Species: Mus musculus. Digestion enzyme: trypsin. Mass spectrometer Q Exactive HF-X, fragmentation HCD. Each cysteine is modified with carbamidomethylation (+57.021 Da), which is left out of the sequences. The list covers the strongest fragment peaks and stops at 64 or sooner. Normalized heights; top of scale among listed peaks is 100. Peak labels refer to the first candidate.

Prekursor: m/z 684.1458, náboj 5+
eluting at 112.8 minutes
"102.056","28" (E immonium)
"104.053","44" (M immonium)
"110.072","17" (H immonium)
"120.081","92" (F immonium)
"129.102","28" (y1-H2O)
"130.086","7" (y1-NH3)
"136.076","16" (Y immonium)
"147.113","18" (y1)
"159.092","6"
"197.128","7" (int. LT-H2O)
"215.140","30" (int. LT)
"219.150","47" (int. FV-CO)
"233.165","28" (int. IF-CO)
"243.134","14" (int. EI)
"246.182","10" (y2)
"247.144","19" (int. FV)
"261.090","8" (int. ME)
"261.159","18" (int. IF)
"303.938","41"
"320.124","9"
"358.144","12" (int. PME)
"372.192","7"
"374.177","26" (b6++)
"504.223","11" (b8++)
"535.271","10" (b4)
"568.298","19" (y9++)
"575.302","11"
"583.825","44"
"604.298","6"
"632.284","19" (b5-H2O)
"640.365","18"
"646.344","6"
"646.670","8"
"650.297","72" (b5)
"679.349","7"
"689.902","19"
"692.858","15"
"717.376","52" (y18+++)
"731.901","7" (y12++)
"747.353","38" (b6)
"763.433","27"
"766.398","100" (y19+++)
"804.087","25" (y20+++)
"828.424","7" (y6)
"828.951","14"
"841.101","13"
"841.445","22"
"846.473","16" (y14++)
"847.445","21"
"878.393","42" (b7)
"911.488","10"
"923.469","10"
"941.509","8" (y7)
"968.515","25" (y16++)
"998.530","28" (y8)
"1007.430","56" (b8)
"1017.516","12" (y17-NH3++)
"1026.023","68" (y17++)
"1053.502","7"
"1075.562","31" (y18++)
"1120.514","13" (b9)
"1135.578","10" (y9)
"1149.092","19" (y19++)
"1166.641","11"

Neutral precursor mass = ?
The value is 3415.693 Da, the product of (m/z − 1.00728) and 5.

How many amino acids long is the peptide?
Length: 28 residues.

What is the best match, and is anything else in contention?
1) KFMQDPMEIFVDDETKLTLHGLQQYYVK [high, 99%]

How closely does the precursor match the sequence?
The computed m/z is 684.1439; the error is therefore +2.7 ppm.

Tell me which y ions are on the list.
y1, y2, y6, y7, y8, y9, y12, y14, y16, y17, y18, y19 and y20.

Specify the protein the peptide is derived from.
Spliceosome RNA helicase Ddx39b (Ddx39b, Q9Z1N5), residues 241 to 268.

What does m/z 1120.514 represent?
Identity of m/z 1120.514: b9 - the first 9 residues (KFMQDPMEI), charge 1+.